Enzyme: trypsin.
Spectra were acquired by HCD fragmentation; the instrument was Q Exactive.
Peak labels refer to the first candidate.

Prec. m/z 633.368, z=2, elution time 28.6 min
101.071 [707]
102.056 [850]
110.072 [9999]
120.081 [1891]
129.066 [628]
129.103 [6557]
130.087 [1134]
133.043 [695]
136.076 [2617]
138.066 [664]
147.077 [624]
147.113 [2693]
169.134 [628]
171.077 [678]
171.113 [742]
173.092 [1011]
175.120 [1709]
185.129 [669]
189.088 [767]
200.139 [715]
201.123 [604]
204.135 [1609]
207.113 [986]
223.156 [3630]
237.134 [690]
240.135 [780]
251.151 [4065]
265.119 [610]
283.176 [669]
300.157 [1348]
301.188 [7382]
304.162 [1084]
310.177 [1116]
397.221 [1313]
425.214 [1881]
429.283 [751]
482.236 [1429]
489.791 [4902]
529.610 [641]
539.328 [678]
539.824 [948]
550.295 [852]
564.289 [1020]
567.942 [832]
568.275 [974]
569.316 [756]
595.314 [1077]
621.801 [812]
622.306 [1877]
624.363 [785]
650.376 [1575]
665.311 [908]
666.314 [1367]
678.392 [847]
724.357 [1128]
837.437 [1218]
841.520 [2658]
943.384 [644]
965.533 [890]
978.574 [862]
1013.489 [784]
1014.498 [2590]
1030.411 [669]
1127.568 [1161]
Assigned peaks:
y1+ +K	147.113
y2+ +G	204.135
y3+ +P	301.188
y4+ +K	429.283
y8+	841.520
y9+ +H	978.574
y9++	489.791
y10++ +V	539.328
b2+ +ST	189.088
b4+ +VH	425.214
b5+ +G	482.236
b6+ +I	595.314
b7+ +E	724.357
b9+ +LK	965.533
y1-H2O+	129.103
y1-NH3+	130.087
y3-H2O+	283.176
b2-H2O+	171.077
a4+	397.221
precursor-H2O++	624.363
GI internal	171.113
TV internal	201.123
VH internal	237.134
GIE internal	300.157
Imm-E	102.056
Imm-H	110.072
Best hit: STVHGIELKPGK (confidence 99%)
Modified residues: none; Molecular formula: C56H96N16O17; Theoretical neutral mass: 1264.7139 Da; Explained intensity: 54%; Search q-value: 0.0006; Precursor neutral mass: 1264.721 Da; Cleavage: one end was not made by the enzyme